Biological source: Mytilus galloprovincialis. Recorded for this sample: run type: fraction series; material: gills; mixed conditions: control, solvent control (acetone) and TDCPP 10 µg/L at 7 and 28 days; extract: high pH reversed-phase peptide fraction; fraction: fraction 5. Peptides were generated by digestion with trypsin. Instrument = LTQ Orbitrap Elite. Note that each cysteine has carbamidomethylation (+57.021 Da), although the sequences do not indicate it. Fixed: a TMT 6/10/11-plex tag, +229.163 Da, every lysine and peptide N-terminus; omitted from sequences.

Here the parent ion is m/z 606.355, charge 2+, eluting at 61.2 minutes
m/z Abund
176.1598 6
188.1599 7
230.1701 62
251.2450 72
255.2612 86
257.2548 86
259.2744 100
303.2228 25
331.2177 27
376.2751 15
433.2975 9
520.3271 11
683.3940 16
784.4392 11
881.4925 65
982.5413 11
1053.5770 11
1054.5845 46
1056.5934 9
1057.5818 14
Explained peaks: [(376.2751, "y1"), (433.2975, "y2"), (520.3271, "y3"), (683.3940, "y4"), (784.4392, "y5"), (881.4925, "y6"), (331.2177, "b1"), (303.2228, "a1"), (230.1701, "tag ion")]
Possible peptides:
- TPTYSGK	0.99
Molecular formula: C49[13C]8H92N10[15N]2O16; Calculated mass: 1210.6963 Da; Explained intensity: 35%; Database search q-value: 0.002; From protein: Ankyrin (MGAL_10B052103, A0A8B6H9A3); Species: Mytilus galloprovincialis; Observed mass: 1210.695 Da